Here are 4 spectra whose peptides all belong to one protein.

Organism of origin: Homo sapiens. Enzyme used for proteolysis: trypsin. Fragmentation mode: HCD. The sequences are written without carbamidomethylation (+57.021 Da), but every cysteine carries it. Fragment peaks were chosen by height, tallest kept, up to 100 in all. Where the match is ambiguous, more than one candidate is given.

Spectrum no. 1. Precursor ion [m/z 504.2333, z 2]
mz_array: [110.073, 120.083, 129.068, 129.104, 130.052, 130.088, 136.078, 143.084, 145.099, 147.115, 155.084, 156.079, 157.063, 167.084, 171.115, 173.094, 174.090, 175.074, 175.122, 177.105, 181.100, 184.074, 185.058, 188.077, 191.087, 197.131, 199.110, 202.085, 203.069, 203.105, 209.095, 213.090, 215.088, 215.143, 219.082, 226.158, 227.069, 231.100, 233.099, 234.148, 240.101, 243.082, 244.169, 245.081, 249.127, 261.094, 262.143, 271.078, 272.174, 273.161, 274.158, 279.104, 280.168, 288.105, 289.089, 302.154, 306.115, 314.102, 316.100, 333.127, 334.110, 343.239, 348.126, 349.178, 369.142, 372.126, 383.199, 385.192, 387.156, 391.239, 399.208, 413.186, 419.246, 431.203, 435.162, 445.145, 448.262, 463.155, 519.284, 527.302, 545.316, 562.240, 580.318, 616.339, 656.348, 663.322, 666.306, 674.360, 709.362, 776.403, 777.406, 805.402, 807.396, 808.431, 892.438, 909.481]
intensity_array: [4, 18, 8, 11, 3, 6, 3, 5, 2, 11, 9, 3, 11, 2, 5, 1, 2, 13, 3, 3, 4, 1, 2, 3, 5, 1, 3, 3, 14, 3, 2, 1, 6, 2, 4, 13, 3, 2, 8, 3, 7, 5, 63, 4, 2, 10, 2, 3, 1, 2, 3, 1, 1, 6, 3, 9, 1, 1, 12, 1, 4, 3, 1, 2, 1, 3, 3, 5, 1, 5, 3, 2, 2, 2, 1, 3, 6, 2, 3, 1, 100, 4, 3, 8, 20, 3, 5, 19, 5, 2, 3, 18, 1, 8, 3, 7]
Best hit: N[Deamidated]SMEPGFPK
Estimated confidence: secure, 99%
Marked peaks:
120.083,immonium F
129.104,y(1)-H2O+
130.088,y(1)-NH3+
147.115,y(1)+
155.084,int PG
175.074,a(2)+
185.058,b(2)-H2O+
191.087,int SM-CO
203.069,b(2)+
219.082,int SM
226.158,y(2)-H2O+
233.099,int ME-CO
243.082,int ME-H2O
244.169,y(2)+
261.094,int ME
273.161,y(5)++
302.154,int PGF
306.115,a(3)+
316.100,b(3)-H2O+
334.110,b(3)+
348.126,int SME
391.239,y(3)+
399.208,int PGFP
435.162,a(4)+
445.145,b(4)-H2O+
448.262,y(4)+
463.155,b(4)+
545.316,y(5)+
656.348,y(6)-H2O+
674.360,y(6)+
805.402,y(7)+
892.438,y(8)+

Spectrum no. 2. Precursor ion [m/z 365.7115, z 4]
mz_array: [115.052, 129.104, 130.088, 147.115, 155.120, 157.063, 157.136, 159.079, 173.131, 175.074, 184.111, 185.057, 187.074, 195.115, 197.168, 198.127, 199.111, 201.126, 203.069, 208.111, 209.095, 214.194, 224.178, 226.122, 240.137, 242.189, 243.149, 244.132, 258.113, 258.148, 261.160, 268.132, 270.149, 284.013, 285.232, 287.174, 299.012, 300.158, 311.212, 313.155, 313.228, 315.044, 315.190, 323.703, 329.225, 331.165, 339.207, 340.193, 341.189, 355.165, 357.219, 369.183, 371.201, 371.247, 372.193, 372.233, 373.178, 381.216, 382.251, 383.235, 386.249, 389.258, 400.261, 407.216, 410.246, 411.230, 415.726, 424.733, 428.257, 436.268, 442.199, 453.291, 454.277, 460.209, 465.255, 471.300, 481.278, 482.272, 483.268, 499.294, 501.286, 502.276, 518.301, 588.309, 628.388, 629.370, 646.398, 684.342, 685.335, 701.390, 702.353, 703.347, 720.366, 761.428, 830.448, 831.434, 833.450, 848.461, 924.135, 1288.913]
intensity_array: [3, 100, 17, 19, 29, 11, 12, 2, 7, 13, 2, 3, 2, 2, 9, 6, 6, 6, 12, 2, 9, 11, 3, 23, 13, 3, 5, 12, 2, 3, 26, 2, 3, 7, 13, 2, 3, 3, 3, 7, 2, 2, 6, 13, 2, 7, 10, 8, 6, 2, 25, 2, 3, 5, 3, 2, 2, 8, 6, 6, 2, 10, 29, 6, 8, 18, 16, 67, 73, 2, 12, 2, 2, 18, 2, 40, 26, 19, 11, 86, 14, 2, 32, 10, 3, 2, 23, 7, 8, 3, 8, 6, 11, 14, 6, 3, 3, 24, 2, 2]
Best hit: KIDAAISDKEKNK
Estimated confidence: secure, 99%
Marked peaks:
129.104,y(1)-H2O+
130.088,y(1)-NH3+
147.115,y(1)+
159.079,int DA-CO
173.131,int IS-CO
175.074,int SD-CO
185.057,int SD-H2O
187.074,int DA
201.126,int IS
203.069,int SD
214.194,a(2)+
224.178,b(2)-H2O+
240.137,int KE-H2O
242.189,b(2)+
243.149,y(2)-H2O+
244.132,y(2)-NH3+
258.113,int DAA
258.148,int KE
261.160,y(2)+
300.158,int IDA
313.155,int SDK-H2O
315.190,y(5)-NH3++
323.703,y(5)++
329.225,a(3)+
331.165,int SDK
339.207,b(3)-H2O+
340.193,b(3)-NH3+
355.165,int DKE-H2O
357.219,b(3)+
371.247,y(3)-H2O+
372.193,int EKN
372.233,y(3)-NH3+
373.178,int DKE
381.216,y(6)++
389.258,y(3)+
400.261,a(4)+
410.246,b(4)-H2O+
411.230,b(4)-NH3+
415.726,y(7)-H2O++
424.733,y(7)++
428.257,b(4)+
460.209,int SDKE
471.300,a(5)+
481.278,y(8)++
482.272,b(5)-NH3+
499.294,b(5)+
518.301,y(4)+
628.388,y(5)-H2O+
629.370,y(5)-NH3+
646.398,y(5)+
761.428,y(6)+
830.448,y(7)-H2O+
831.434,y(7)-NH3+
848.461,y(7)+

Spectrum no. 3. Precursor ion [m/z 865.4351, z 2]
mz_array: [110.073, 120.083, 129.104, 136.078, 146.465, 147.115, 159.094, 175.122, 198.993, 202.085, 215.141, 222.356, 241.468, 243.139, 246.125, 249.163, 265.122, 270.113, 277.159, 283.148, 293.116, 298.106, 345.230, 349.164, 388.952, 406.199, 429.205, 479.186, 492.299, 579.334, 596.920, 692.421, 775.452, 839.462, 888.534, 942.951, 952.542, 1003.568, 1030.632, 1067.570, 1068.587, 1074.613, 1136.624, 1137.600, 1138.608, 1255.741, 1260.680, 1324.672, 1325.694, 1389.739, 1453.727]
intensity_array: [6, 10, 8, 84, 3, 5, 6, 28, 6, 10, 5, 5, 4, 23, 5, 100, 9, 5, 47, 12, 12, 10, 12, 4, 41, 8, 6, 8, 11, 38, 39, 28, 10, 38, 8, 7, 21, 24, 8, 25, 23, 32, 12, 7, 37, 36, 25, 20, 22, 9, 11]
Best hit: LYEGEADIM[Oxidation]ISFAVR
Estimated confidence: secure, 99%
Marked peaks:
120.083,immonium F
136.078,immonium Y
175.122,y(1)+
249.163,a(2)+
265.122,int YE-CO
277.159,b(2)+
293.116,int YE
345.230,y(3)+
406.199,b(3)+
429.205,int EADI
479.186,int YEGE
492.299,y(4)+
579.334,y(5)+
692.421,y(6)+
775.452,y(7)-CH4SO+
839.462,y(7)+
952.542,y(8)+
1003.568,y(9)-CH4SO+
1067.570,y(9)+
1074.613,y(10)-CH4SO+
1138.608,y(10)+
1260.680,y(12)-CH4SO+
1324.672,y(12)+
1453.727,y(13)+

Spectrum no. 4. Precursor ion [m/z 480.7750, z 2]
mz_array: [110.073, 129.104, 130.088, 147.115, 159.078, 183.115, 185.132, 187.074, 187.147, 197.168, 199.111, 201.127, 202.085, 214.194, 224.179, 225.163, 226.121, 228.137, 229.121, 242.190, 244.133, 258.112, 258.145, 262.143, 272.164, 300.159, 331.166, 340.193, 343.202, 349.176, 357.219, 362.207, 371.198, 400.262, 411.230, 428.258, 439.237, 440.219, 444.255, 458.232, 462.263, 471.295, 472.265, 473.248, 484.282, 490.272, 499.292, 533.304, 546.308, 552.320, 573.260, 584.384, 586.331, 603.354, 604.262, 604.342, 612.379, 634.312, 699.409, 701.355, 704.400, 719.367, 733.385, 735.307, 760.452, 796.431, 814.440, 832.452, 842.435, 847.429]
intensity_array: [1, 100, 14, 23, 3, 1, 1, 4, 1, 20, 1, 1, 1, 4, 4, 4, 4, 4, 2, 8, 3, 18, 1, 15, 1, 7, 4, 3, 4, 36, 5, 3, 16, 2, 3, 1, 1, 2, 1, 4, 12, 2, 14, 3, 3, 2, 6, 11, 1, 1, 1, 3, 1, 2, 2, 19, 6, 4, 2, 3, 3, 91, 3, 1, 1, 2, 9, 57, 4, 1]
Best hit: KIDAAISDK
Estimated confidence: secure, 99%
Marked peaks:
129.104,y(1)-H2O+
130.088,y(1)-NH3+
147.115,y(1)+
159.078,int DA-CO
183.115,int IS-H2O
185.132,int AI
187.074,int DA
201.127,int IS
214.194,a(2)+
224.179,b(2)-H2O+
225.163,b(2)-NH3+
229.121,int ID
242.190,b(2)+
244.133,y(2)-H2O+
258.112,int DAA
258.145,y(5)-H2O++
262.143,y(2)+
272.164,int AIS
300.159,int IDA
331.166,y(3)-H2O+
340.193,b(3)-NH3+
343.202,int AAIS
349.176,y(3)+
357.219,b(3)+
371.198,int IDAA
400.262,a(4)+
411.230,b(4)-NH3+
428.258,b(4)+
444.255,y(4)-H2O+
462.263,y(4)+
471.295,a(5)+
472.265,precursor-NH3++
499.292,b(5)+
533.304,y(5)+
584.384,a(6)+
586.331,y(6)-H2O+
604.342,y(6)+
612.379,b(6)+
699.409,b(7)+
701.355,y(7)-H2O+
719.367,y(7)+
796.431,b(8)-H2O+
814.440,b(8)+
832.452,y(8)+

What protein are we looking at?
Stromelysin-1 (MMP3, P08254).

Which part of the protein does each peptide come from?
LYEGEADIMISFAVR (152-166), KIDAAISDK (387-395), KIDAAISDKEKNK (387-399), NSMEPGFPK (416-424).

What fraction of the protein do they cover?
Out of 477 residues, 37; that is 8%.